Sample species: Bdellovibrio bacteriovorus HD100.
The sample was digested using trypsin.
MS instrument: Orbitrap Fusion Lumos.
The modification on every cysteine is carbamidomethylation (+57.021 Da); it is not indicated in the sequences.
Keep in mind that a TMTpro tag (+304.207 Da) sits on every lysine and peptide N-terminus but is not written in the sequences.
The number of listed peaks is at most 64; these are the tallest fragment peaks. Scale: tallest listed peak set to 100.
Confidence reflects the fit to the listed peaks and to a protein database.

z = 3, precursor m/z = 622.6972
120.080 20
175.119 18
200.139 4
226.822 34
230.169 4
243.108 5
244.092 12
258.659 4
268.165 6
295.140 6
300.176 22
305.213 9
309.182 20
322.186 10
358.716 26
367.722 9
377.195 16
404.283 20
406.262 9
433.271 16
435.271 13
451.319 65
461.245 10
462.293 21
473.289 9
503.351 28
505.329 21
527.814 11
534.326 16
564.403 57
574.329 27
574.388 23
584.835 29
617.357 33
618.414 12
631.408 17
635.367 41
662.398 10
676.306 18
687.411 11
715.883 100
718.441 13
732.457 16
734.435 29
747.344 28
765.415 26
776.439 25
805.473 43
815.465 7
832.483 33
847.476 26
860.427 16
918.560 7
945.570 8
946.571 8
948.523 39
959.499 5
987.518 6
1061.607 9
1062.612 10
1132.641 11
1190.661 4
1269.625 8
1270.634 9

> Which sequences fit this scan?
QTTVALTANQVLFR
Match probability: 99%

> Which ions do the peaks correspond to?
{"175.12": "y1", "322.19": "y2", "435.27": "y3", "662.40": "y5", "776.44": "y6", "847.48": "y7", "948.52": "y8", "1061.61": "y9", "1132.64": "y10", "433.27": "b1", "635.37": "b3", "734.44": "b4", "805.47": "b5", "918.56": "b6", "617.36": "b3-H2O", "120.08": "imm. F", "305.21": "intact tag", "1062.61": "y9 13C"}
Apparently also in the isolation window: KGEMNFDVVIASPDAMR (4+, m/z 622.84): y3 377.20, y6 676.31, y7 747.34, y8 860.43, y9 959.50